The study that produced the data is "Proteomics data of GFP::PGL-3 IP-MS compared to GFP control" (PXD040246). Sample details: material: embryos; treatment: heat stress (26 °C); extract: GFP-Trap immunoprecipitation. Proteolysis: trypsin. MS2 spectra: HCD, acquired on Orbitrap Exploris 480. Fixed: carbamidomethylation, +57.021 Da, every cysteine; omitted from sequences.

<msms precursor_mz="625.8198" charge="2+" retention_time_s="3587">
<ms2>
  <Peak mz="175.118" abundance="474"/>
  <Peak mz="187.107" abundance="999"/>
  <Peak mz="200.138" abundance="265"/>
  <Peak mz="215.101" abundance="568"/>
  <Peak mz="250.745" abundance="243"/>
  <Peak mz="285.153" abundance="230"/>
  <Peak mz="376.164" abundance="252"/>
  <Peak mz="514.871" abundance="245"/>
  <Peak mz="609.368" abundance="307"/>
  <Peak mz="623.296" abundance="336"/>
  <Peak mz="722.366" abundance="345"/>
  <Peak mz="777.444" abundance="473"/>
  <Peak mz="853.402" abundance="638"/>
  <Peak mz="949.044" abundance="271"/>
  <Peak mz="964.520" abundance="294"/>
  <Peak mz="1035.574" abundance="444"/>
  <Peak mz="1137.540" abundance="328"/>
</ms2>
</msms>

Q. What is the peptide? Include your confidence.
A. IGNLMVDWFR
Probability: 0.99

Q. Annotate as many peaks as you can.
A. 175.118 y1 | 623.296 y4 | 722.366 y5 | 853.402 y6 | 1137.540 y9 | 285.153 b3

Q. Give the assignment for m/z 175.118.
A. You are looking at y1 at m/z 175.118, which corresponds to the last residue (R), charge 1+.